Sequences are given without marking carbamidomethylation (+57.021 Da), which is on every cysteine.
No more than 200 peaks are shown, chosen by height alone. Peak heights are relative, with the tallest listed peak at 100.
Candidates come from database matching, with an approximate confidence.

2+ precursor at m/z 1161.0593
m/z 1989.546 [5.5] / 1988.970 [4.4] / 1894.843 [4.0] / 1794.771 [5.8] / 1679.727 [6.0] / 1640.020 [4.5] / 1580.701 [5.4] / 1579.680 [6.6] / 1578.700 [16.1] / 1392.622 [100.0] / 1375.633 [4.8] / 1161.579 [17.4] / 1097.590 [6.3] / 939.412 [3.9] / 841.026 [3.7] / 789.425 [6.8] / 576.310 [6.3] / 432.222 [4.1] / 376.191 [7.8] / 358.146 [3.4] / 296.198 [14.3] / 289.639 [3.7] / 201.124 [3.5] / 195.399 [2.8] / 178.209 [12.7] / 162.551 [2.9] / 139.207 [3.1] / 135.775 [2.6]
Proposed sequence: LSILTNTGEPMEMDNVTVSNR (90%)
Intensity explained: 64% | Backbone bonds with an ion: 8 of 20 | From protein: Proteasome-associated protein ECM29 homolog (LOC113495072, A0A7E5VME0) | Location: 1784-1804 | Organism: Trichoplusia ni | Measured neutral mass: 2320.104 Da
Fragment ions:
1392.622 → y12
1578.700 → y14
296.198 → b3-H2O
376.191 → y3
789.425 → y7
576.310 → y5
1679.727 → y15
1894.843 → y17
939.412 → y17-NH3^2+
201.124 → b2
358.146 → internal EPM

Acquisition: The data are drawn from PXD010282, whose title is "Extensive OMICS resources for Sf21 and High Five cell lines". Species in the dataset: Spodoptera frugiperda and Trichoplusia ni. Conditions of this sample: strain: High Five; material: cells; extract: tryptic peptides, high pH reversed-phase prefractionated; method: MaxQuant Andromeda peak list, HCD FTMS. Digestion enzyme: trypsin. Fragments with a clear isotope pattern were recalculated as singly charged ions.